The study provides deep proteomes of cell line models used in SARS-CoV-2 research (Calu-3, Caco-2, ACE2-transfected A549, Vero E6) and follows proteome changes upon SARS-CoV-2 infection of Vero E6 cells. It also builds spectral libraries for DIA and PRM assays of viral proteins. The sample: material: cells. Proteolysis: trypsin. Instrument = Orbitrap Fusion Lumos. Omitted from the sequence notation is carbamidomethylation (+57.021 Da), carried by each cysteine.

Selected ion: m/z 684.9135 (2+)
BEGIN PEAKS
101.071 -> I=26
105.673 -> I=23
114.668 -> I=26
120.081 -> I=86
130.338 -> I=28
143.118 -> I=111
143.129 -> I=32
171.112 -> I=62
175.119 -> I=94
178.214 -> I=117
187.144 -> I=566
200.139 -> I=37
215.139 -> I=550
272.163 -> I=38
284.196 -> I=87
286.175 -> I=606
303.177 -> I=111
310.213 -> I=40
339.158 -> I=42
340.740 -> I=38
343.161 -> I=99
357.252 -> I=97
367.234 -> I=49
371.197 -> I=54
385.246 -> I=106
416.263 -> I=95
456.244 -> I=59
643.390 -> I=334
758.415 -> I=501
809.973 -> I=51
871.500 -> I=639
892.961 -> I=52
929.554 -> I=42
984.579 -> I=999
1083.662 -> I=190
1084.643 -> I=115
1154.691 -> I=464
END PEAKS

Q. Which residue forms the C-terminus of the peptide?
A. R, arginine.

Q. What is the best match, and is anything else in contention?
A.
1. TLAVLLDNILQR - 99%

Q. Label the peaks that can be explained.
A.
mz,ion
984.579,y8
871.500,y7
286.175,b3
187.144,a2
215.139,b2
758.415,y6
1154.691,y10
643.390,y5
1083.662,y9
143.118,int. AV-CO
303.177,y2
385.246,b4
343.161,int. LDN
357.252,a4
416.263,y3
175.119,y1
284.196,int. LAV
171.112,int. AV
456.244,int. LLDN
371.197,y6-NH3(2+)
367.234,b4-H2O
101.071,Q immonium

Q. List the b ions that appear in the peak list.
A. b2, b3 and b4.

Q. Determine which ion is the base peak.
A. m/z 984.579, ion y8, the last 8 residues (LLDNILQR), charge 1+.

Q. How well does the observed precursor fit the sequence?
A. Since the calculated m/z is 684.9141, the error works out to -0.9 ppm.

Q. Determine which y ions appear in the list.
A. y1, y2, y3, y5, y6, y7, y8, y9 and y10.